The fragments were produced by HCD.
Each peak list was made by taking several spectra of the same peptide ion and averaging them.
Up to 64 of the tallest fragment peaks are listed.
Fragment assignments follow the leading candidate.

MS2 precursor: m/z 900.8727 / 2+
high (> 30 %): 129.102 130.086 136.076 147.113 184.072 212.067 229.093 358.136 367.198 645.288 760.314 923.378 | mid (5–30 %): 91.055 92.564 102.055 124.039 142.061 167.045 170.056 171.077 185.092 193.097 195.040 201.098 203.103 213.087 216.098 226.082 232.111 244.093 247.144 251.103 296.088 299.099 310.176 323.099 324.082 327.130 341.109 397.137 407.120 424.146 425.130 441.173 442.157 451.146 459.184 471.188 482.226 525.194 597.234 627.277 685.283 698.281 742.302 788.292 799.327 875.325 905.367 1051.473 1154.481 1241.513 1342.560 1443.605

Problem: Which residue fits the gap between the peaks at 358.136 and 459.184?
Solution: The match is threonine (T): gap 101.048, residue mass 101.048.

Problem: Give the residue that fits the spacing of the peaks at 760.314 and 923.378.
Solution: The difference is 163.064, which corresponds to tyrosine (Y), residue mass 163.063.

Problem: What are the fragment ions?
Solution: 147.113 y1 +K | 310.176 y2 +Y | 367.198 y3 +G | 482.226 y4 +D | 645.288 y5 +Y | 760.314 y6 +D | 923.378 y7 +Y | 1051.473 y8 +K | 1154.481 y9 +C | 1241.513 y10 +S | 1342.560 y11 +T | 1443.605 y12 +T | 229.093 b2 +NN | 358.136 b3 +E | 459.184 b4 +T | 129.102 y1-18 | 130.086 y1-17 | 627.277 y5-18 | 742.302 y6-18 | 905.367 y7-18 | 212.067 b2-17 | 341.109 b3-17 | 441.173 b4-18 | 442.157 b4-17 | 201.098 a2 | 185.092 internal TT-18 | 203.103 internal TT | 216.098 internal NE-28 | 226.082 internal NE-18 | 232.111 internal CK | 244.093 internal NE | 451.146 internal DYDG | 102.055 imm E | 136.076 imm Y

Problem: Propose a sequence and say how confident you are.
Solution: NNETTSCKYDYDGYK
P(correct): 99%
Other contenders: none

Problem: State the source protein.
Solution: Metal-binding protein ZinT (zinT, P76344), residues 120 to 134.